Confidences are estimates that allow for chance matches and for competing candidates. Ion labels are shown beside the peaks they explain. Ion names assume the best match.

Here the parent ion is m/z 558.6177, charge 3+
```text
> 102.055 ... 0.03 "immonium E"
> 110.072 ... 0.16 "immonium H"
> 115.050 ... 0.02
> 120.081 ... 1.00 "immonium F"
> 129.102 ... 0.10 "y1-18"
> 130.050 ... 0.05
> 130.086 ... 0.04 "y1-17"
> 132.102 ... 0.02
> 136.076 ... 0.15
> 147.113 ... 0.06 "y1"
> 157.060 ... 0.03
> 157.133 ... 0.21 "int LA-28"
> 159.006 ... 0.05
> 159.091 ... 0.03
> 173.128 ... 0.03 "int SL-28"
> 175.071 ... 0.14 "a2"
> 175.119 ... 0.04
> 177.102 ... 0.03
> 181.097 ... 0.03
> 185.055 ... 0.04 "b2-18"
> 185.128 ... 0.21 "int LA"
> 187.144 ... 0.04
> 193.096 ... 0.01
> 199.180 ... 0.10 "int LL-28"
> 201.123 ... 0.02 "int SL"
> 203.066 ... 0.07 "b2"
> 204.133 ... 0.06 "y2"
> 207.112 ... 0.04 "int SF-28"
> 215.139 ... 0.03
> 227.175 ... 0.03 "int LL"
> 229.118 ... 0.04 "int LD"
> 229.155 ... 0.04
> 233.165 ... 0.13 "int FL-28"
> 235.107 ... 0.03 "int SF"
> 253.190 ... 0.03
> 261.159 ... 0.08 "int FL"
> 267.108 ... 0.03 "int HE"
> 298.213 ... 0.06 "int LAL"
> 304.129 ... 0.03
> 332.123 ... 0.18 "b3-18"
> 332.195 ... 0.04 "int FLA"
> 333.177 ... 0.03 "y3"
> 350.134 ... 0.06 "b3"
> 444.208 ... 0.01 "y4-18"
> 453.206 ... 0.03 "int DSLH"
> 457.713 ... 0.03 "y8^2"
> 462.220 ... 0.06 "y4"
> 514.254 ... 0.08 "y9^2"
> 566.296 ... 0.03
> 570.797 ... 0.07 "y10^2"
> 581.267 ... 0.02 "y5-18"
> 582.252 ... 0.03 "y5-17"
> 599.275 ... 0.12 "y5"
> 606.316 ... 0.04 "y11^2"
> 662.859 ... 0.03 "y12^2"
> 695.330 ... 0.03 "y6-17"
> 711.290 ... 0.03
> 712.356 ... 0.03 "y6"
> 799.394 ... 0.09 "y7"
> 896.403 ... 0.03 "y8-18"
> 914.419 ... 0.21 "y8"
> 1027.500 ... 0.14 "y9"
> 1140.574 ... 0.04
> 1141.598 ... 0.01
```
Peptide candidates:
1) DSFLALLDSLHEEGK (confidence 0.99)
Modifications: none | Calculated monoisotopic mass: 1672.8308 Da | Matched intensity: 85% | Cleavages seen: 13 of 14 | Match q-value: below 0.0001 | Source protein: LD24714p (Prp40, Q9VQK5) | Position in protein: 448-462 | Taxon: Drosophila melanogaster

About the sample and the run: Organism(s): Drosophila melanogaster. Peptides were generated by digestion with trypsin. The instrument in this experiment was Q Exactive; ions were fragmented by HCD.